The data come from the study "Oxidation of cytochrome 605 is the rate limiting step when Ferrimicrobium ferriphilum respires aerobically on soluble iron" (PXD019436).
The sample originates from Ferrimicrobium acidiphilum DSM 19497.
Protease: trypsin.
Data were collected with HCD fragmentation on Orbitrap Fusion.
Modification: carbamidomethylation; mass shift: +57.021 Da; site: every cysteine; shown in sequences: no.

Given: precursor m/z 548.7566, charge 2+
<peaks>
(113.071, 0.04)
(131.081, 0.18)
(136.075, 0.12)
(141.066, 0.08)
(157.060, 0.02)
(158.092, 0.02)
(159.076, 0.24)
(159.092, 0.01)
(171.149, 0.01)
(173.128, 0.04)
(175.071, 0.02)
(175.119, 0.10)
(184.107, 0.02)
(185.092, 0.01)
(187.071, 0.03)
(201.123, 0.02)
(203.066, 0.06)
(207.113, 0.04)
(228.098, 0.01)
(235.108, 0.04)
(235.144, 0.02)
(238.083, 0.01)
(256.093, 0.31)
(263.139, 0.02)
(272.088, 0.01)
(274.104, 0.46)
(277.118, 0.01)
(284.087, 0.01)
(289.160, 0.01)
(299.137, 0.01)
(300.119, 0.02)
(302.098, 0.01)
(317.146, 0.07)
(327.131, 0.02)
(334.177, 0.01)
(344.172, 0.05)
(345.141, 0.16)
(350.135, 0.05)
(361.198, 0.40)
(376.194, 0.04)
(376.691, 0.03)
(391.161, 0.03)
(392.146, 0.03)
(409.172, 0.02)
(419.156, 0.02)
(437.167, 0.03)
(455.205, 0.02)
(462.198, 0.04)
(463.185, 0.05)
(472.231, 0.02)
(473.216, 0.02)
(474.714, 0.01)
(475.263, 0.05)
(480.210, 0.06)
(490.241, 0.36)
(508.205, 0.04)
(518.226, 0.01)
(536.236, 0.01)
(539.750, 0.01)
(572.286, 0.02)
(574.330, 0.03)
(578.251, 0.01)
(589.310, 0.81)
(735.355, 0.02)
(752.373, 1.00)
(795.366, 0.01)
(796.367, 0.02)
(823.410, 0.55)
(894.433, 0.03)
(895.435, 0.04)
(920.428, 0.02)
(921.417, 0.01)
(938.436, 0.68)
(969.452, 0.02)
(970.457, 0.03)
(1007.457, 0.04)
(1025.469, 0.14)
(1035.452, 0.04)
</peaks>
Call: ASDAYVEWR (99%)
Modifications: none
Theoretical neutral mass: 1095.4985 Da
Error: +0.1 ppm
Intensity explained: 88%
Cleavages seen: 8 of 8
Source protein: Antibiotic biosynthesis monooxygenase (FEAC_25900, A0A0D8FQZ0)
Assignments:
* 131.081 = a2
* 136.075 = immonium Y
* 141.066 = b2-18
* 158.092 = y1-17
* 159.076 = b2
* 159.092 = immonium W
* 175.071 = int SD-28
* 175.119 = y1
* 187.071 = int DA
* 203.066 = int SD
* 207.113 = int AY-28
* 235.108 = int AY
* 235.144 = int YV-28
* 256.093 = b3-18
* 263.139 = int YV
* 274.104 = b3
* 317.146 = a4
* 327.131 = b4-18
* 334.177 = int AYV
* 344.172 = y2-17
* 345.141 = b4
* 350.135 = int DAY
* 361.198 = y2
* 376.691 = y5(2+)
* 437.167 = int SDAY
* 472.231 = y3-18
* 473.216 = y3-17
* 480.210 = a5
* 490.241 = y3
* 508.205 = b5
* 539.750 = parent-18(2+)
* 572.286 = y4-17
* 589.310 = y4
* 752.373 = y5
* 823.410 = y6
* 920.428 = y7-18
* 921.417 = y7-17
* 938.436 = y7
* 1007.457 = y8-18
* 1025.469 = y8